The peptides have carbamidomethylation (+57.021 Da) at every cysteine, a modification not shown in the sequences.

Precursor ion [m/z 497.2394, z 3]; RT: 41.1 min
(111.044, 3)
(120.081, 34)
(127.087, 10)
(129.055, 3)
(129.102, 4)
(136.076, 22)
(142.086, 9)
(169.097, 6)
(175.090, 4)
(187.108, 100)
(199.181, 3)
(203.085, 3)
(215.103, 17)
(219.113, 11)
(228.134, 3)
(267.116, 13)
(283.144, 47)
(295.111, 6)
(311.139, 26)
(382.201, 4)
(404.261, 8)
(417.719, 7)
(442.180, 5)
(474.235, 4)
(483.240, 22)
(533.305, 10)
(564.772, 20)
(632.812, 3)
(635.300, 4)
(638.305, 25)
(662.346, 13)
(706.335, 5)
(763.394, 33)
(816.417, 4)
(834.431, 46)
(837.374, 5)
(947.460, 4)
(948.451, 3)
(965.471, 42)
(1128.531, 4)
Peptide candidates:
1. DVFYMATEETRK (0.99)
Mods: none; Molecular formula: C65H100N16O22S; Intensity explained: 89%; Bond coverage: 8 of 11; Source protein: Metastasis-associated protein MTA1 (MTA1, Q13330); Protein positions: 656-667; Taxon: Homo sapiens; Neutral mass: 1488.696 Da
Ion assignments:
120.081 → Imm-F
129.102 → y1-H2O+
136.076 → Imm-Y
175.090 → int MA-CO
187.108 → a2+
203.085 → int MA
215.103 → b2+
267.116 → int YM-CO
283.144 → int FY-CO
295.111 → int YM
311.139 → int FY
382.201 → y6++
404.261 → y3+
417.719 → y7++
442.180 → int FYM
474.235 → y8-H2O++
483.240 → y8++
533.305 → y4+
564.772 → y9++
638.305 → y10++
662.346 → y5+
763.394 → y6+
816.417 → y7-H2O+
834.431 → y7+
947.460 → y8-H2O+
948.451 → y8-NH3+
965.471 → y8+
1128.531 → y9+

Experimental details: Origin (species): Homo sapiens. Fragmentation | HCD.